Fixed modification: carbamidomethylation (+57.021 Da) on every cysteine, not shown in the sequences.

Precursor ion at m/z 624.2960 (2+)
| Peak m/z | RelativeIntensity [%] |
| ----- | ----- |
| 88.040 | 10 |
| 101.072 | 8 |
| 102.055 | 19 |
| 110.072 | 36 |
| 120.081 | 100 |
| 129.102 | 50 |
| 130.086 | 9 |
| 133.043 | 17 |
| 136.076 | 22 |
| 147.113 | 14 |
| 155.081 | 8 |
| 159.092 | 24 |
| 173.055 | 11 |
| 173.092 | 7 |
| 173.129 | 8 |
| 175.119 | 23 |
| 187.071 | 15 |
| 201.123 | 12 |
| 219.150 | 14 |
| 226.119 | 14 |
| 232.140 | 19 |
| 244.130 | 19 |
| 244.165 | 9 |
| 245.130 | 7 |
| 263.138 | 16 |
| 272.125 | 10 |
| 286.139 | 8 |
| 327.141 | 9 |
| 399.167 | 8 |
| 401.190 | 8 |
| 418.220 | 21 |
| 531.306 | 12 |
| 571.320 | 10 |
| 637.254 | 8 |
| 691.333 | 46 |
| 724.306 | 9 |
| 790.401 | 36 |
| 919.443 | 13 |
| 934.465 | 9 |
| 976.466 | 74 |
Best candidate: DGVGEVCLWGR [near certain]
PTMs: only the fixed ones | Theoretical neutral mass: 1246.5765 Da | Error: +0.8 ppm | Intensity explained: 50% | Backbone bonds with an ion: 9 of 10 | Neutral mass: 1246.577 Da
Explained peaks:
88.040 a1
102.055 Imm-E
133.043 Imm-C(cam)
159.092 Imm-W
173.055 b2
175.119 y1
187.071 int GE
232.140 y2
244.130 a3
272.125 b3
286.139 int VGE
401.190 y3-NH3
418.220 y3
531.306 y4
691.333 y5
790.401 y6
919.443 y7
976.466 y8

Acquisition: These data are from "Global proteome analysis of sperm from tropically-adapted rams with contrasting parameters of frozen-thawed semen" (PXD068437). Organism: Ovis aries. Label-free shotgun proteomics of sperm from tropically adapted hair rams classified as high or low semen freezability based on the loss of post-thaw motility. Each ram contributed two pooled sperm samples, from odd- and even-numbered collection days, each run in technical duplicate. The aim was to find proteins linked to sperm cryotolerance. The sample: strain: hair sheep. The protein sample was treated with trypsin for digestion. Acquisition was done on Q Exactive Plus.